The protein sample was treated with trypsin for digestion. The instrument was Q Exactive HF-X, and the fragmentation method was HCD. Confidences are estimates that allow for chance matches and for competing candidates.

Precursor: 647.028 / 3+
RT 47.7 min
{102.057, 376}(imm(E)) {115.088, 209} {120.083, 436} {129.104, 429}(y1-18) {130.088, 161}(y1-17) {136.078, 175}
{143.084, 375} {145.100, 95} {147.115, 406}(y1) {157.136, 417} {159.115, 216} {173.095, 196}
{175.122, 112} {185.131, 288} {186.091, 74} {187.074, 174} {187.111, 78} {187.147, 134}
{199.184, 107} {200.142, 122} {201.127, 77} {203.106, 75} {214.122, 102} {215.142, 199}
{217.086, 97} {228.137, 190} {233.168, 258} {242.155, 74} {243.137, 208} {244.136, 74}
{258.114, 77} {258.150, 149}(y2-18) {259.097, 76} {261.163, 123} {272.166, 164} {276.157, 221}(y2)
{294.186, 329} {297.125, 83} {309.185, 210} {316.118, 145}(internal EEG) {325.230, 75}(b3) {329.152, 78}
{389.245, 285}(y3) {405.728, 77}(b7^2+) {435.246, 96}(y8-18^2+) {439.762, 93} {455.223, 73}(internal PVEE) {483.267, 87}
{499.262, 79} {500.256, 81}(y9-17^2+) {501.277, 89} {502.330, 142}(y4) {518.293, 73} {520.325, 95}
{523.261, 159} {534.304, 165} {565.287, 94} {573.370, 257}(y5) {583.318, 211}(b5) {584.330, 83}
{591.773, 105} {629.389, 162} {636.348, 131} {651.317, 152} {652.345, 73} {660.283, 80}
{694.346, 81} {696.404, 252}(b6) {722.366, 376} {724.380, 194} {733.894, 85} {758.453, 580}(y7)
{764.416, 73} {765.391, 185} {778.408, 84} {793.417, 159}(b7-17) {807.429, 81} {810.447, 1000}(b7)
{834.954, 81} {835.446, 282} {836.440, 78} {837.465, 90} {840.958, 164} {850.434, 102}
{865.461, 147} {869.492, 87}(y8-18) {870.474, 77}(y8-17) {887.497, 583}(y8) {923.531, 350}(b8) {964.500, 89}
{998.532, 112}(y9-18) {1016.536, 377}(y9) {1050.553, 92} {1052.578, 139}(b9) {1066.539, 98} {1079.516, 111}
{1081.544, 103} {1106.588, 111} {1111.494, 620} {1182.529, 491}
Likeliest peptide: KPVEELNIEEGQALIEK (almost certain)
Elemental formula: C85H143N21O30 | Monoisotopic mass: 1938.0310 Da | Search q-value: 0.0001 | Protein match: Probable endonuclease 4 (nfo, A0A1D2KD27) | Neutral mass: 1938.062 Da